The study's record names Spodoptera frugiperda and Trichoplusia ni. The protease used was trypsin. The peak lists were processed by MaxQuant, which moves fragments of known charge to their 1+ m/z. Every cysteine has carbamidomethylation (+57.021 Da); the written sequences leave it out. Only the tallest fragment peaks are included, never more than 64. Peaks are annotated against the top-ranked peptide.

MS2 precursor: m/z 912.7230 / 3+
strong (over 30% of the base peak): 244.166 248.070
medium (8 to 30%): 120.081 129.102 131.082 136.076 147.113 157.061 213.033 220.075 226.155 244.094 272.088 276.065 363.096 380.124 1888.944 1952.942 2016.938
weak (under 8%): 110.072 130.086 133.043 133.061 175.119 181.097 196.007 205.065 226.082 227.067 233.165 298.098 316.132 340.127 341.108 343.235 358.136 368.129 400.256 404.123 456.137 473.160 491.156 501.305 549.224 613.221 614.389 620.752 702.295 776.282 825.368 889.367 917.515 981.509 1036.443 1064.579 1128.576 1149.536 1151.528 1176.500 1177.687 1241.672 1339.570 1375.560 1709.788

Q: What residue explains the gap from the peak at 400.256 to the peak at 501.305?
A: Here the gap is 101.049, a match for threonine (T) with its residue mass of 101.048.

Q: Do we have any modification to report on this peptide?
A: Yes, namely oxidation on M8 and oxidation on M16.

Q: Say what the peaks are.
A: 244.17 y2; 248.07 b2; 1952.94 y17-CH4SO; 129.10 y1-H2O; 226.16 y2-H2O; 363.10 b3; 147.11 y1; 220.08 a2; 136.08 immonium Y; 2016.94 y17; 244.09 DQ internal; 120.08 immonium F; 276.07 CD internal; 400.26 y4; 110.07 immonium H; 501.31 y5; 133.04 immonium C(cam); 981.51 y9; 917.52 y9-CH4SO; 473.16 DQND internal; 1128.58 y10; 358.14 DQN internal; 130.09 y1-NH3; 1241.67 y11; 368.13 GM(+15.99)Y internal; 776.28 PM(+15.99)ACHY internal; 404.12 CDQ internal; 491.16 b4; 343.24 y3; 1064.58 y10-CH4SO; 205.07 GM(+15.99) internal; 316.13 PM(+15.99)A internal; 613.22 PM(+15.99)ACH internal; 614.39 y6; 298.10 CH internal

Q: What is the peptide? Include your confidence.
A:
1) SCDQNDPM(+15.99)ACHYLFGM(+15.99)YLTGVPK, probability 99%